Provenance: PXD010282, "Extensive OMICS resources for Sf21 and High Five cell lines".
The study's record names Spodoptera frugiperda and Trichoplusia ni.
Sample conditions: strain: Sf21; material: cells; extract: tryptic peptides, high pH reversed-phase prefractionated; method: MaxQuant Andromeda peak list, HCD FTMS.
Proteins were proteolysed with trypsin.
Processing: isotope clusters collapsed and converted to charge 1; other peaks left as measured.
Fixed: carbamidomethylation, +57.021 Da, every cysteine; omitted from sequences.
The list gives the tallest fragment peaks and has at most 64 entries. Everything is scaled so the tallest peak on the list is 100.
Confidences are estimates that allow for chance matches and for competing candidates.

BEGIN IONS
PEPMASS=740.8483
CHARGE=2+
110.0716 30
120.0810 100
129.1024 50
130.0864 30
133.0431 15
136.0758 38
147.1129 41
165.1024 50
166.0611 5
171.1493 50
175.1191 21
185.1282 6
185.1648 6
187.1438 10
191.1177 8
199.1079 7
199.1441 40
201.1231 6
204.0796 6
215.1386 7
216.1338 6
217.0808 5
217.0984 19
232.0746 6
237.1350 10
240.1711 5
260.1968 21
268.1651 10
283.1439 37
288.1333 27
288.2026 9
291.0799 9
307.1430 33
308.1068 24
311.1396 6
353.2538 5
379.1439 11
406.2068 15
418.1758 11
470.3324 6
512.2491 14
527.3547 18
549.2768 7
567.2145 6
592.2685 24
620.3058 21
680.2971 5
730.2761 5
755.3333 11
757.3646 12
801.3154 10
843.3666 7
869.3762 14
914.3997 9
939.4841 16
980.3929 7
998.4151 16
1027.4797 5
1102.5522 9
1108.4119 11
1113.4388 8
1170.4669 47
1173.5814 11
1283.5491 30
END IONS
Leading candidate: FCAYGNHEEILK (confident, 99%)
Mods: only the fixed ones | Share of listed intensity explained: 36% | Observed mass: 1479.682 Da | Stretches of unproven order: F1-C2, G5-E9
Assigned peaks:
  120.0810 F immonium
  129.1024 y1-H2O
  147.1129 y1
  136.0758 Y immonium
  110.0716 H immonium
  130.0864 y1-NH3
  308.1068 b2
  260.1968 y2
  939.4841 y8
  133.0431 C(cam) immonium
  379.1439 b3
  1108.4119 b9
  1173.5814 y10
  1102.5522 y9